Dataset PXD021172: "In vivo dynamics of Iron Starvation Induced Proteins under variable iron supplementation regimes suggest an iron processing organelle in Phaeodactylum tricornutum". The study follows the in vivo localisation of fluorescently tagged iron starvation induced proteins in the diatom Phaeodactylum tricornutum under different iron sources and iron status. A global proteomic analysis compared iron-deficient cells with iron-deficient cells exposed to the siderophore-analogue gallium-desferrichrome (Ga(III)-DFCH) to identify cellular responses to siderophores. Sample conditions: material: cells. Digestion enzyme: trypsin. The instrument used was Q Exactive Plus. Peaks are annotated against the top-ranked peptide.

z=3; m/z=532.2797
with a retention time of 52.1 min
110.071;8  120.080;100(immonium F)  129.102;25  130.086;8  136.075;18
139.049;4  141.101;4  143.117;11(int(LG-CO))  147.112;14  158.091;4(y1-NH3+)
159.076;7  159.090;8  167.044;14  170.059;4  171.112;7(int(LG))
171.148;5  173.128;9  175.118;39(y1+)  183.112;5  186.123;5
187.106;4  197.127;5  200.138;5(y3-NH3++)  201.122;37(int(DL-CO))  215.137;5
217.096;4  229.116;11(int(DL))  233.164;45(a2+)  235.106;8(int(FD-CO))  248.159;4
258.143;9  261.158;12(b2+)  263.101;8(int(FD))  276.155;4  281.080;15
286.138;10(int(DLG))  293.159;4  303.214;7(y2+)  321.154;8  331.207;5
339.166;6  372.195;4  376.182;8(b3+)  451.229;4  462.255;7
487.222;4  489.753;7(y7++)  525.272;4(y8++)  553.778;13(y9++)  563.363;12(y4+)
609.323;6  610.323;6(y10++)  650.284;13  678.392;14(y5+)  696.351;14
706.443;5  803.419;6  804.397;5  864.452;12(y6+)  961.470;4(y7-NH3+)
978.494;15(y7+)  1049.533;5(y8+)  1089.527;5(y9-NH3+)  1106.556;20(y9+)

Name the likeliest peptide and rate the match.
LFDLGANE[+57.0215]DFIKR
Conf.: very likely, 90%